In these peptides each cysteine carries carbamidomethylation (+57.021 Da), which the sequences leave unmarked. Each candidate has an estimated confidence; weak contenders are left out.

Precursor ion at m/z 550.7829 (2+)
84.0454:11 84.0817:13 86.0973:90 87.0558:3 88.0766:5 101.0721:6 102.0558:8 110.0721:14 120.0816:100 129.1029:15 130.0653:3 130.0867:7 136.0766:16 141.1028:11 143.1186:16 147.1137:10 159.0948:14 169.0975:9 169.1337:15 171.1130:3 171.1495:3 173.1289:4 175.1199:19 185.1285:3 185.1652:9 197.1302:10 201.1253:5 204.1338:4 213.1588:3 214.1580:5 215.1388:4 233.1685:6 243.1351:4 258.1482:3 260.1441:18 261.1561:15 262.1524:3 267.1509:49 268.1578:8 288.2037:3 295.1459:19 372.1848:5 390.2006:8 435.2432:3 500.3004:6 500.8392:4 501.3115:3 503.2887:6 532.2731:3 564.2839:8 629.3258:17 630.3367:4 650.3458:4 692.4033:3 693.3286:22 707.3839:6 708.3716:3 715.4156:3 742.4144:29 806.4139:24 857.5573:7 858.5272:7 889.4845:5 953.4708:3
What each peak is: immonium F 120.0816 | immonium L/I 86.0973 | a2+ 267.1509 | y6-CH4SO+ 742.4144 | y6+ 806.4139 | y5+ 693.3286 | y1+ 175.1199 | b2+ 295.1459 | y5-CH4SO+ 629.3258 | immonium E-H2O 84.0454 | y4+ 564.2839 | immonium E 102.0558 | y7-CH4SO+ 889.4845 | internal IE-CO 215.1388 | internal IE 243.1351 | y7+ 953.4708 | y2+ 288.2037 | y3+ 435.2432
Best hit: FFIEEM[Oxidation]IR
Estimated confidence: near certain, 99%
Modified residues: oxidation on M6 | Elemental formula: C51H77N11O14S | Precursor mass error: +12.7 ppm | Cleavages seen: 7 of 7 | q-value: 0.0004 | Species: Homo sapiens | Precursor neutral mass: 1099.551 Da

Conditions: Organism of origin: Homo sapiens. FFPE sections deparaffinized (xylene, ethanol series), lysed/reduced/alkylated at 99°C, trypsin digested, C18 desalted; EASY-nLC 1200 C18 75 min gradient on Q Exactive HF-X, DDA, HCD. Sample details: material: kidney biopsy, formalin-fixed paraffin-embedded; clinical group: focal segmental glomerulosclerosis (children). Peptides were produced with trypsin as the protease. MS/MS fragmentation: HCD.